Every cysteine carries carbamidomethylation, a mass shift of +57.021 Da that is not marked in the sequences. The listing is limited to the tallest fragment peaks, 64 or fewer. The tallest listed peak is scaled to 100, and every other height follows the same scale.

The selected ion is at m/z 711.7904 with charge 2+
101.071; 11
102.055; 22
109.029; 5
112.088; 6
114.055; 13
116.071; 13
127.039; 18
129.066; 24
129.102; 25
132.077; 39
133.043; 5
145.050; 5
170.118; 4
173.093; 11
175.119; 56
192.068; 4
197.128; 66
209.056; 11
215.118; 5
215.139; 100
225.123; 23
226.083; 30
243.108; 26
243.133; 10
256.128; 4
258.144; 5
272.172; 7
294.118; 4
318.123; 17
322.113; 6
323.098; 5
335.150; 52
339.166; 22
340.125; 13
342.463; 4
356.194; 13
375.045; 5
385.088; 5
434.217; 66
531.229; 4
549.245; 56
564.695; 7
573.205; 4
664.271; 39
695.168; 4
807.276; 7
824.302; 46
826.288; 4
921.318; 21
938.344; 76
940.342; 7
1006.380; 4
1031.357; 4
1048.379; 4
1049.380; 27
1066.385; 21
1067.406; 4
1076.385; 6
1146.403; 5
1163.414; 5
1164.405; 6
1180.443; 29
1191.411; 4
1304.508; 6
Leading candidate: EINQNCDDVCR, 99%
PTMs: only the fixed ones
Molecular formula: C53H87N19O23S2
Calculated monoisotopic mass: 1421.5664 Da
Error: -0.1 ppm
Matched intensity: 64%
Bonds covered: 8 of 10
Protein's organism: Homo sapiens
Ions assigned: imm(Q) at 101.071; a1 at 102.055; imm(R-NH3) at 112.088; imm(C(cam)) at 133.043; y1 at 175.119; a2 at 215.139; b2-H2O at 225.123; int NQ at 243.108; b2 at 243.133; y2-NH3 at 318.123; y2 at 335.150; b3-H2O at 339.166; int INQ at 356.194; y3 at 434.217; y4-H2O at 531.229; y4 at 549.245; y5 at 664.271; y6-NH3 at 807.276; y6 at 824.302; y7-NH3 at 921.318; y7 at 938.344; y8-H2O at 1048.379; y8-NH3 at 1049.380; y9-NH3 at 1163.414; y9 at 1180.443

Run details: Sample organism: Homo sapiens. The sample: material: primary macrophages; treatment: influenza A virus infection (H3N2 Udorn); time: 6 h; extract: phosphopeptide enrichment (iron affinity); method: Q Exactive positive DDA top10 HCD, 110 min gradient. Fragmentation mode: HCD.